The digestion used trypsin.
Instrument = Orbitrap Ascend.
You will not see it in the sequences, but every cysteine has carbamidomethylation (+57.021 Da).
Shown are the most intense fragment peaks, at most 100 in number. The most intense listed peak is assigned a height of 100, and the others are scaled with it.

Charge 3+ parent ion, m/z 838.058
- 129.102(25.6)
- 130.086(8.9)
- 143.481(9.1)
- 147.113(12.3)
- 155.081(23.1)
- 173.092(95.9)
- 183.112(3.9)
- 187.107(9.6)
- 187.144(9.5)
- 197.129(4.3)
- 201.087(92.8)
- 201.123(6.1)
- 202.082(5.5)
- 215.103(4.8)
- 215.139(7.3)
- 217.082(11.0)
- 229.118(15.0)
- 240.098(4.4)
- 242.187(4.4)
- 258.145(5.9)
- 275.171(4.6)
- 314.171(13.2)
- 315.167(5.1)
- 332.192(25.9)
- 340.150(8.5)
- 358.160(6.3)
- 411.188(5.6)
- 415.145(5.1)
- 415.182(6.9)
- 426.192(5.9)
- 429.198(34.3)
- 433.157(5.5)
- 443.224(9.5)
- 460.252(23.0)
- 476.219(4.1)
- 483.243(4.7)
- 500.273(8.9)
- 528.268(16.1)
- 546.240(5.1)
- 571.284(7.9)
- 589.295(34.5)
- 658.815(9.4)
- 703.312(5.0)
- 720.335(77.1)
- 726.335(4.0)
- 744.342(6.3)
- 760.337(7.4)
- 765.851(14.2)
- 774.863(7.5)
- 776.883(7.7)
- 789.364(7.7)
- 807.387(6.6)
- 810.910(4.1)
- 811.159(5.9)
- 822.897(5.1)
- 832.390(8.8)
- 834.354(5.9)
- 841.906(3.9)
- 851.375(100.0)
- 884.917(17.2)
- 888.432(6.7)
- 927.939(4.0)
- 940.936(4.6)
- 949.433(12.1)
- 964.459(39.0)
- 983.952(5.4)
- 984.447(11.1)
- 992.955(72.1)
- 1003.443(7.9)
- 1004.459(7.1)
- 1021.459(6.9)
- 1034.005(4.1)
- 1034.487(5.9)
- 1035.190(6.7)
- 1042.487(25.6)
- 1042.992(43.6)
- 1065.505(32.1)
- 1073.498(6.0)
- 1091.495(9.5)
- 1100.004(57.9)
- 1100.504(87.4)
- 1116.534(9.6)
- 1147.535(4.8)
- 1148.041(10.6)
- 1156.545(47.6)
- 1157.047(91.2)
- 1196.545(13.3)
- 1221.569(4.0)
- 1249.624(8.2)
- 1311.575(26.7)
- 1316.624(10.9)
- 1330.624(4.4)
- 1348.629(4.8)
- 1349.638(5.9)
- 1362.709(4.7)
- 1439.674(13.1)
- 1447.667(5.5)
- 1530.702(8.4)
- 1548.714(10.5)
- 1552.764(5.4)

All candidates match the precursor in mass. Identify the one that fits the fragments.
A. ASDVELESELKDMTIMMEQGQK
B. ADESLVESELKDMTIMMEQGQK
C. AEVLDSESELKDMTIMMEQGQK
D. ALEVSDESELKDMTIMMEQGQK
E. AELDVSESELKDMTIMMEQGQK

The answer is E, AELDVSESELKDMTIMMEQGQK. Matched b and y ion counts: 24 for A, 24 for B, 28 for C, 27 for D and 32 for E.

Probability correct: 0.99
Identified fragments: 851.375 y7; 173.092 a2; 201.087 b2; 1157.047 y20^2 13C; 1100.504 y19^2 13C; 720.335 y6; 992.955 y17^2; 1100.004 y19^2; 1156.545 y20^2; 1042.992 y18^2 13C; 964.459 y8; 589.295 y5; 429.198 b4; 1065.505 y9; 1311.575 y11; 332.192 y3; 129.102 y1-H2O; 1042.487 y18^2; 460.252 y4; 884.917 y15^2; 528.268 b5; 229.118 int(LD); 765.851 b14-H2O^2; 1196.545 y10; 314.171 b3; 1439.674 y12; 147.113 y1; 949.433 y16^2; 984.447 y17-NH3^2; 217.082 int(SE); 1316.624 b12; 1148.041 y20-NH3^2; 1548.714 b14; 187.107 int(VS); 187.144 int(TI-CO); 443.224 y4-NH3; 1091.495 y19-NH3^2; 658.815 b12^2; 500.273 a5; 130.086 y1-NH3; 832.390 precursor-NH3^3; 340.150 int(ELD-H2O); 1530.702 b14-H2O; 571.284 y5-H2O; 776.883 y13^2; 774.863 b14^2; 215.139 int(TI); 358.160 int(ELD); 744.342 b7; 201.123 int(LD-CO); 1073.498 b10; 258.145 y2-NH3; 834.354 y7-NH3; 426.192 y7^2; 411.188 b4-H2O; 433.157 int(SESE); 1447.667 b13; 1552.764 y13; 983.952 y17-H2O^2; 315.167 y3-NH3; 703.312 y6-NH3; 215.103 int(DV); 1147.535 y20-H2O^2; 275.171 y2; 242.187 int(LK); 197.129 int(TI-H2O); 476.219 int(KDMT); 726.335 b7-H2O